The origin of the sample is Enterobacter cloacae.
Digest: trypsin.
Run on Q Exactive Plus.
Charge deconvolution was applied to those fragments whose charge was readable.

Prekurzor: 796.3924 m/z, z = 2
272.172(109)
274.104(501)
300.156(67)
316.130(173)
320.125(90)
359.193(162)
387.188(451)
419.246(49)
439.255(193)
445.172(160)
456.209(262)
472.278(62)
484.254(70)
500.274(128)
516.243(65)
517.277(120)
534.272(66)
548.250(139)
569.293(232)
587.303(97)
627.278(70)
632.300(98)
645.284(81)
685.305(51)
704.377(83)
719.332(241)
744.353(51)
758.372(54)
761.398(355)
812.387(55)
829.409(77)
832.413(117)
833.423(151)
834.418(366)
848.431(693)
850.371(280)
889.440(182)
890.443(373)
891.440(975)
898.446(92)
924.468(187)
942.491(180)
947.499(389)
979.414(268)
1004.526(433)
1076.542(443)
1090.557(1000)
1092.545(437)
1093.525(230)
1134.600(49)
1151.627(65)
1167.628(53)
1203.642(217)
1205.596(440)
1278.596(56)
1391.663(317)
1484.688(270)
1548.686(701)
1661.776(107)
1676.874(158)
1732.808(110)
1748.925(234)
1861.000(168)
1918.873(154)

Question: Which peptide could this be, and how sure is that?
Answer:
  TVWEEVSGGLDIMR	99%

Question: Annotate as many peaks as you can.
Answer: 419.246 y3, 534.272 y4, 704.377 y6, 761.398 y7, 848.431 y8, 947.499 y9, 1076.542 y10, 1391.663 y12, 516.243 b4, 645.284 b5, 744.353 b6, 627.278 b5-H2O, 445.172 int. WEE

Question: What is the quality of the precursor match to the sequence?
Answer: Calculated m/z: 796.3929; error: -0.6 ppm.

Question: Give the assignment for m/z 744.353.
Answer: The ion observed at m/z 744.353 is b6. It represents the first 6 residues (TVWEEV), charge 1+.

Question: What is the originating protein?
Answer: Energy-dependent translational throttle protein EttA (yjjK, A0A156Q2S1), residues 403 to 416; the same sequence is also encoded elsewhere (other genes: 2).

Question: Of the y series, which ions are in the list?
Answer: y3, y4, y6, y7, y8, y9, y10 and y12.